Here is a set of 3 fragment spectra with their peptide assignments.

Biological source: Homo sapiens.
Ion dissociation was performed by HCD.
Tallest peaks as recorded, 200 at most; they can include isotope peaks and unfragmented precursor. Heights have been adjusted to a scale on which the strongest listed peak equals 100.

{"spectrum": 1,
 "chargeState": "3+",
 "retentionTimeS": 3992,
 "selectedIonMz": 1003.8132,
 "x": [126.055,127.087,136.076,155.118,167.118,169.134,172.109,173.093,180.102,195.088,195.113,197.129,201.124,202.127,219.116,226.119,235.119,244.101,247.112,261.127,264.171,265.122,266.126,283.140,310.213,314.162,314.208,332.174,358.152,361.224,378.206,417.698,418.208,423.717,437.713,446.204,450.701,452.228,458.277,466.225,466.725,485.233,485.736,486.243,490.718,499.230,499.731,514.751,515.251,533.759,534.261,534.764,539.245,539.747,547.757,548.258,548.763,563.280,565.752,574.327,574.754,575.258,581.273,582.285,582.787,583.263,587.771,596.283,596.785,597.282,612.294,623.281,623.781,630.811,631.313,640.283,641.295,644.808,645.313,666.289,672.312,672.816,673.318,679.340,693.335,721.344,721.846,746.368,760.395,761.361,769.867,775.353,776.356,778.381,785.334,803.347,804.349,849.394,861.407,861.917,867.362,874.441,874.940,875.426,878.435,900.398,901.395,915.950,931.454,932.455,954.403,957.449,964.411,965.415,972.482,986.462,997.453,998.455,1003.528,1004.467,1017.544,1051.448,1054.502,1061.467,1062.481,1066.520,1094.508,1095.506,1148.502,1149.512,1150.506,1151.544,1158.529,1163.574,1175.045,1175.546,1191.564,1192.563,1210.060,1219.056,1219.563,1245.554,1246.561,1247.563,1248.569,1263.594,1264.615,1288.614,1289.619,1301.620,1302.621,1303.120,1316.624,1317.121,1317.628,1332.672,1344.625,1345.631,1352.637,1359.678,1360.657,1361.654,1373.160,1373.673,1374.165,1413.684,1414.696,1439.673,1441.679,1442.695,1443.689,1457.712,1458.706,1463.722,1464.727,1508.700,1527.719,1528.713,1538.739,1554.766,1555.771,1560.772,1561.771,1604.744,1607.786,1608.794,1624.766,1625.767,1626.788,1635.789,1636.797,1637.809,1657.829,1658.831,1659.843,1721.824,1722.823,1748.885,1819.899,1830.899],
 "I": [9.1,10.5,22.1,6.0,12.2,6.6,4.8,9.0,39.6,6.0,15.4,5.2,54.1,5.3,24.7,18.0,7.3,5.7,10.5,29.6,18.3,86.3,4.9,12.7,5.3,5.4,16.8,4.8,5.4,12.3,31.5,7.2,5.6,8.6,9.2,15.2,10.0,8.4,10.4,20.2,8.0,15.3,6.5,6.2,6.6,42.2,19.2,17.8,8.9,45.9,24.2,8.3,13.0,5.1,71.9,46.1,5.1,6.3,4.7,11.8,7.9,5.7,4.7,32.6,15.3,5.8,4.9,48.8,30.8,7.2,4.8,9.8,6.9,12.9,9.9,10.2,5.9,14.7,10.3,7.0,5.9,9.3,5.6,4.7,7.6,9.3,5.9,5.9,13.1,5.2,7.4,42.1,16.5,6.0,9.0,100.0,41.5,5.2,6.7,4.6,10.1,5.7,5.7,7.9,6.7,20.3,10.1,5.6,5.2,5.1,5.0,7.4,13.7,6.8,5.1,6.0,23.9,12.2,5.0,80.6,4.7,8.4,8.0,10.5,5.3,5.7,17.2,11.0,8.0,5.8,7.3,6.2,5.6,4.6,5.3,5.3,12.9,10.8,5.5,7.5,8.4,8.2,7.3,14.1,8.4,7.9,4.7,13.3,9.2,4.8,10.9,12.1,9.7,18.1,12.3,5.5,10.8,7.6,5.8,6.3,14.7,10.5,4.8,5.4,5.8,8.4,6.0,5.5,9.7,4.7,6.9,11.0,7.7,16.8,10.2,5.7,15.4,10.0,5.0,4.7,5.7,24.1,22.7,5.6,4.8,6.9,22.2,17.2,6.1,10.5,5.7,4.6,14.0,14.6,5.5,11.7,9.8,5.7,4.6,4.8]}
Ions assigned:
mz,ion
265.122,y2 +M(ox)V
378.206,y3 +L
574.327,y5 +PV
1301.620,y12
1527.719,y14 +PE
1624.766,y15 +P
1721.824,y16 +P
861.407,y16(2+)
446.204,b4
666.289,b6 +YG
803.347,b7 +H
900.398,b8 +P
450.701,b8(2+)
997.453,b9 +P
499.230,b9(2+)
1094.508,b10 +P
547.757,b10(2+)
1191.564,b11 +P
596.283,b11(2+)
1288.614,b12 +P
644.808,b12(2+)
693.335,b13(2+) +P
1175.045,b22(2+)
1316.624,b25(2+) +SPV
1373.160,b26(2+) +L
201.124,y2-CH4SO
247.112,y2-H2O
314.208,y3-CH4SO
1463.722,y14-CH4SO
1560.772,y15-CH4SO
1657.829,y16-CH4SO
1163.574,y22-H2O(2+)
785.334,b7-H2O
490.718,b9-NH3(2+)
539.245,b10-NH3(2+)
587.771,b11-NH3(2+)
418.208,a4
775.353,a7
167.118,int PP-CO
169.134,int PV-CO
195.088,int GH
195.113,int PP
197.129,int PV
226.119,int PQ
235.119,int HP
261.127,int LM(ox)
283.140,int GPQ
310.213,int PVL
332.174,int HPP
358.152,int YGH
583.263,int PQYGH
641.295,int PPPEYG
136.076,immonium Y
202.127,y2-CH4SO isotope
266.126,y2 isotope
499.731,b9(2+) isotope
539.747,b10-NH3(2+) isotope
548.258,b10(2+) isotope
548.763,b10(2+) 2nd isotope
596.785,b11(2+) isotope
597.282,b11(2+) 2nd isotope
645.313,b12(2+) isotope
776.356,a7 isotope
804.349,b7 isotope
901.395,b8 isotope
998.455,b9 isotope
1095.506,b10 isotope
1175.546,b22(2+) isotope
1192.563,b11 isotope
1289.619,b12 isotope
1317.121,b25(2+) isotope
1317.628,b25(2+) 2nd isotope
1373.673,b26(2+) isotope
1374.165,b26(2+) 2nd isotope
1464.727,y14-CH4SO isotope
1528.713,y14 isotope
1561.771,y15-CH4SO isotope
1625.767,y15 isotope
1658.831,y16-CH4SO isotope
1659.843,y16-CH4SO 2nd isotope
1722.823,y16 isotope
Candidates, best first: {"YGPQYGHPPPPPPPPEYGPHADSPVLM(ox)V": "90%"}
Chemical formula: C141H197N33O39S
Explained intensity: 55%
Protein's organism: Homo sapiens
Order taken from the database: Y1-Q4, Y5-G6, P15-E16, Y17-D22, P24-V25, M27-V28

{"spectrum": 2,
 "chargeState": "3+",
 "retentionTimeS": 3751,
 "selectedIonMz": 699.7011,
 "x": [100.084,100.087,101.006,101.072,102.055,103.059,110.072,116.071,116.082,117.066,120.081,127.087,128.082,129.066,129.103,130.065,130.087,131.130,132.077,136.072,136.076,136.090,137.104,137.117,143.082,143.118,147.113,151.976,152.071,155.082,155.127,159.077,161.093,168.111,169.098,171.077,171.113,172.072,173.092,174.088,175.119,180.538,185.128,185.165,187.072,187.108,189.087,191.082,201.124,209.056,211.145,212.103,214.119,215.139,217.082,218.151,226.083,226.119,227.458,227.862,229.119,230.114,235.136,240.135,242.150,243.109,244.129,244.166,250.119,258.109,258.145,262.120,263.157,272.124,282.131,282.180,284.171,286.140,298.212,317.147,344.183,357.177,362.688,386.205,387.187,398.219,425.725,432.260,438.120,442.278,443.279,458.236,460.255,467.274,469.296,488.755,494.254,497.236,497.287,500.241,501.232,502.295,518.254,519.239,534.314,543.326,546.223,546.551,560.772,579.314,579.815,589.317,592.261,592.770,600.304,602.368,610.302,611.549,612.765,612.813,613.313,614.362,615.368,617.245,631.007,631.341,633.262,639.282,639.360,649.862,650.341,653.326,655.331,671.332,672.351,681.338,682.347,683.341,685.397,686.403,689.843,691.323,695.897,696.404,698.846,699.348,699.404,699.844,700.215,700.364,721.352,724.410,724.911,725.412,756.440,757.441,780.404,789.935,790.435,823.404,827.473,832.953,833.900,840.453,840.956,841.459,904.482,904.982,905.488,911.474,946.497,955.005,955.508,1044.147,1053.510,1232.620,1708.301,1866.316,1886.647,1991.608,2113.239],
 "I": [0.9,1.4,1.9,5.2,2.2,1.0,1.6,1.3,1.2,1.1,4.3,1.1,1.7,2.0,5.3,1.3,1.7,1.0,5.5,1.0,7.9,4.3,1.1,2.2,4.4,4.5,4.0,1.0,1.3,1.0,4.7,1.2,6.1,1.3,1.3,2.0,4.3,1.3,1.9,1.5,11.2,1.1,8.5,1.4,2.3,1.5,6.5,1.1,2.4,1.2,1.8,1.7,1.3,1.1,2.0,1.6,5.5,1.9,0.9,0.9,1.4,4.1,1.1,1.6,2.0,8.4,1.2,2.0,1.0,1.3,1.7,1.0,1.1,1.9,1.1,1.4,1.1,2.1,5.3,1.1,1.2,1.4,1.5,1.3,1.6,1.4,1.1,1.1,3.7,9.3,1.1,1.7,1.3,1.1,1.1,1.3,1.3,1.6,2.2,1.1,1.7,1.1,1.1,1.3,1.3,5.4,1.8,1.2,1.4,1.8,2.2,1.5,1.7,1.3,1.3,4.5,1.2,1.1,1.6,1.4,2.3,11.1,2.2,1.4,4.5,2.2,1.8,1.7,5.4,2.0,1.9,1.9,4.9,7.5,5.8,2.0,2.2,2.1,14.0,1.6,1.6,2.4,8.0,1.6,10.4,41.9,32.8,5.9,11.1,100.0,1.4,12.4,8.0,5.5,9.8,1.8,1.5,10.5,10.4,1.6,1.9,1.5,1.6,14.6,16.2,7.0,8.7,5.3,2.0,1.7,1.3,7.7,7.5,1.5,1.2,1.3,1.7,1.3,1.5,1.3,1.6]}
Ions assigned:
mz,ion
175.119,y1 +R
442.278,y4 +PAV
543.326,y5 +T
614.362,y6 +A
685.397,y7 +A
756.440,y8 +A
827.473,y9 +A
695.897,y15(2+)
724.410,y16(2+) +G
789.935,y17(2+) +M
840.453,y18(2+) +T
904.482,y19(2+) +Q
955.005,y20(2+) +T
189.087,b2 +TS
519.239,b5 +TQT
671.332,b14(2+)
946.497,y20-NH3(2+)
171.077,b2-H2O
272.124,b3-H2O
501.232,b5-H2O
161.093,a2
127.087,int GP-CO
143.082,int AA
143.118,int AV-CO
155.082,int GP
169.098,int PA
171.113,int AV
173.092,int AT
212.103,int TQ-H2O
214.119,int AAA
226.119,int AAT-H2O
230.114,int TQ
240.135,int PAA
244.129,int AAT
317.147,int STQ
101.072,immonium Q
443.279,y4 isotope
615.368,y6 isotope
686.403,y7 isotope
696.404,y15(2+) isotope
724.911,y16(2+) isotope
725.412,y16(2+) 2nd isotope
757.441,y8 isotope
790.435,y17(2+) isotope
840.956,y18(2+) isotope
841.459,y18(2+) 2nd isotope
904.982,y19(2+) isotope
905.488,y19(2+) 2nd isotope
955.508,y20(2+) isotope
Candidates, best first: {"TSTQTMGPRPAAAAAAATPAVR": "99%"}
Chemical formula: C87H149N29O29S
Explained intensity: 36%
Protein's organism: Homo sapiens
Order taken from the database: T1-S2, P8-A13, P19-V21

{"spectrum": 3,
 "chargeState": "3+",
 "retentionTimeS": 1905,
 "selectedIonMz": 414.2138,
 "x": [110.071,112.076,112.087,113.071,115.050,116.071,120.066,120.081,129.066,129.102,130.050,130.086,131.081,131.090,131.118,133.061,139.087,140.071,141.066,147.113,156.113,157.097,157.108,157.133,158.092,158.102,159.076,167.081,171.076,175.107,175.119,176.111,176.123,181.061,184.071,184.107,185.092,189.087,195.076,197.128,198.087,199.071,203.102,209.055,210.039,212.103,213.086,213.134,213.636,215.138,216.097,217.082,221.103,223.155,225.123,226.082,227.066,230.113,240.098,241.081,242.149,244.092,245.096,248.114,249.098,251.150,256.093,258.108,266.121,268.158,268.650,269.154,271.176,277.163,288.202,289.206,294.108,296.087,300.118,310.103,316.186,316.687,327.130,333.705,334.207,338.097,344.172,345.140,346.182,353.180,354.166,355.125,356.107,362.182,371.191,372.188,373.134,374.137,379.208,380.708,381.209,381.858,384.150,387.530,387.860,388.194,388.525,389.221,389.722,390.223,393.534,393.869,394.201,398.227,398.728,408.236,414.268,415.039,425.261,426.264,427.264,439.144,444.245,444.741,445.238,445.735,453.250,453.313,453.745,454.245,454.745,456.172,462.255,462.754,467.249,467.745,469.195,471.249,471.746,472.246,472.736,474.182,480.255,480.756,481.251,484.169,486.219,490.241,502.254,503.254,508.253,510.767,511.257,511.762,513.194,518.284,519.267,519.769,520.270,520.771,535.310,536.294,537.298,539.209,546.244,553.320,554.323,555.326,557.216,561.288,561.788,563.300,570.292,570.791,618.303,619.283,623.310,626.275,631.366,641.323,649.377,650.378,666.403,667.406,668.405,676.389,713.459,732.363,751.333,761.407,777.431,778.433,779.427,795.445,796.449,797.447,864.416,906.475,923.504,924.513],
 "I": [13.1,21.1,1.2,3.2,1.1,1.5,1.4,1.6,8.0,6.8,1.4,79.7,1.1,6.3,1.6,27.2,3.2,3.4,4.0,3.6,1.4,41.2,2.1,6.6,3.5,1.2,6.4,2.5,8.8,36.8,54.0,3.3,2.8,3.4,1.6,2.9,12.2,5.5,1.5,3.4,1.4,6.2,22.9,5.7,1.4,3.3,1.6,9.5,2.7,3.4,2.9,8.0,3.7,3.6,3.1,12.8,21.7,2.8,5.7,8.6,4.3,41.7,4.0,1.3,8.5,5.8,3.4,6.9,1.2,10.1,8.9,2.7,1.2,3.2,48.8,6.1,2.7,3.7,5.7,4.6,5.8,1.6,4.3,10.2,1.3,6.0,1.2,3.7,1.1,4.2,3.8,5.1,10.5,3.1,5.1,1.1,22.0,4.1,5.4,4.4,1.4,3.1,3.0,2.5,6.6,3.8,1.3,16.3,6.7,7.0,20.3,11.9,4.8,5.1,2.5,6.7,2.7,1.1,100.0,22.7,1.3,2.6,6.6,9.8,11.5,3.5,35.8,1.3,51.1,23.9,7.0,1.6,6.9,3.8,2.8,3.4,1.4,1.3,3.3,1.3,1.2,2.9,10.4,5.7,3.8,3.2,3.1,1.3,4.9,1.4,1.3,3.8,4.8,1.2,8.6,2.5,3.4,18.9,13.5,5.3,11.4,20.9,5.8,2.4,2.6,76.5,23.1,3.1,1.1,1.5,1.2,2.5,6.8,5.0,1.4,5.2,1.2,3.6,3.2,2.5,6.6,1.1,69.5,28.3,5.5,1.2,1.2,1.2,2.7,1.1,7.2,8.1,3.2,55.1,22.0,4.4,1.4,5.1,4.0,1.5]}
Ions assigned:
mz,ion
175.119,y1 +R
288.202,y2 +I
425.261,y3 +H
213.134,y3(2+)
553.320,y4 +Q
277.163,y4(2+)
666.403,y5 +L
333.705,y5(2+)
795.445,y6 +E
398.227,y6(2+)
923.504,y7 +Q
462.255,y7(2+)
519.769,y8(2+) +D
570.292,y9(2+) +T
203.102,b2 +TT
157.108,y1-H2O
158.092,y1-NH3
271.176,y2-NH3
408.236,y3-NH3
535.310,y4-H2O
536.294,y4-NH3
268.650,y4-NH3(2+)
649.377,y5-NH3
777.431,y6-H2O
389.221,y6-H2O(2+)
906.475,y7-NH3
453.250,y7-H2O(2+)
453.745,y7-NH3(2+)
510.767,y8-H2O(2+)
511.257,y8-NH3(2+)
561.288,y9-H2O(2+)
185.092,b2-H2O
300.118,b3-H2O
557.216,b5-H2O
175.107,a2
189.087,int TD-CO
199.071,int TD-H2O
216.097,int DQ-CO
217.082,int TD
223.155,int HI-CO
230.113,int QE-CO
240.098,int QE-H2O
242.149,int LQ
244.092,int DQ
251.150,int HI
258.108,int QE
327.130,int TDQ-H2O
345.140,int TDQ
353.180,int QEL-H2O
355.125,int DQE-H2O
371.191,int QEL
373.134,int DQE
379.208,int LQH
474.182,int TDQE
486.219,int DQEL
508.253,int ELQH
110.071,immonium H
112.087,immonium R-NH3
176.111,a2 isotope
176.123,y1 isotope
213.636,y3(2+) isotope
245.096,int DQ isotope
269.154,y4-NH3(2+) isotope
289.206,y2 isotope
334.207,y5(2+) isotope
374.137,int DQE isotope
389.722,y6-H2O(2+) isotope
398.728,y6(2+) isotope
426.264,y3 isotope
427.264,y3 2nd isotope
454.245,y7-NH3(2+) isotope
454.745,y7-NH3(2+) 2nd isotope
462.754,y7(2+) isotope
511.762,y8-NH3(2+) isotope
520.270,y8(2+) isotope
520.771,y8(2+) 2nd isotope
537.298,y4-NH3 isotope
554.323,y4 isotope
555.326,y4 2nd isotope
561.788,y9-H2O(2+) isotope
570.791,y9(2+) isotope
650.378,y5-NH3 isotope
667.406,y5 isotope
668.405,y5 2nd isotope
796.449,y6 isotope
797.447,y6 2nd isotope
924.513,y7 isotope
Candidates, best first: {"TTDQELQHIR": "99%"}
Chemical formula: C51H85N17O19
Explained intensity: 65%
Protein's organism: Homo sapiens
Order taken from the database: none